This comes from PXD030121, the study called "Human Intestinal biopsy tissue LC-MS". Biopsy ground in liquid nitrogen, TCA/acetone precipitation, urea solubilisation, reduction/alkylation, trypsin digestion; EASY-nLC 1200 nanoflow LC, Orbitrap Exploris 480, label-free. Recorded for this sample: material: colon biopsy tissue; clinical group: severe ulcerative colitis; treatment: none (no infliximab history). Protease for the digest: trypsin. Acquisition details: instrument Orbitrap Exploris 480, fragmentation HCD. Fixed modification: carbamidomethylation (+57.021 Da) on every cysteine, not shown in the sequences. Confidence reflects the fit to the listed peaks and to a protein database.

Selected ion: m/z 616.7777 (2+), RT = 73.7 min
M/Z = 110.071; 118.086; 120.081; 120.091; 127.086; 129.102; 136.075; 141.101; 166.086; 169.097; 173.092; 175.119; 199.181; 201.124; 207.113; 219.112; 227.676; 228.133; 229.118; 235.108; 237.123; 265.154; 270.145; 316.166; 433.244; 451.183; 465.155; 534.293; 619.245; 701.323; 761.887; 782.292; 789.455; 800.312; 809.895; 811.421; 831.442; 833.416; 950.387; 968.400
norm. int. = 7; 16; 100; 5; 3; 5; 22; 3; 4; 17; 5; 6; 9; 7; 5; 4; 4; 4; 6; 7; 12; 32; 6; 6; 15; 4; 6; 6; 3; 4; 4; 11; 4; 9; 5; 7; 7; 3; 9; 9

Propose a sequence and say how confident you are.
YADDSFTPAFV - very strong

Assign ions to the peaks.
118.086 is y1 | 265.154 is y2 | 433.244 is y4 | 534.293 is y5 | 235.108 is b2 | 465.155 is b4 | 800.312 is b7 | 968.400 is b9 | 782.292 is b7-18 | 950.387 is b9-18 | 207.113 is a2 | 141.101 is int(PA-28) | 169.097 is int(PA) | 219.112 is int(AF) | 270.145 is int(TPA) | 316.166 is int(PAF) | 451.183 is int(DSFT) | 120.081 is immonium F | 136.075 is immonium Y

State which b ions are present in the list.
b2, b4, b7 and b9.

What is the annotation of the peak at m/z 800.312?
It is b7 at m/z 800.312: the first 7 residues (YADDSFT), charge 1+.

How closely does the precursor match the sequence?
Calculated m/z 616.7771 implies an error of +0.9 ppm.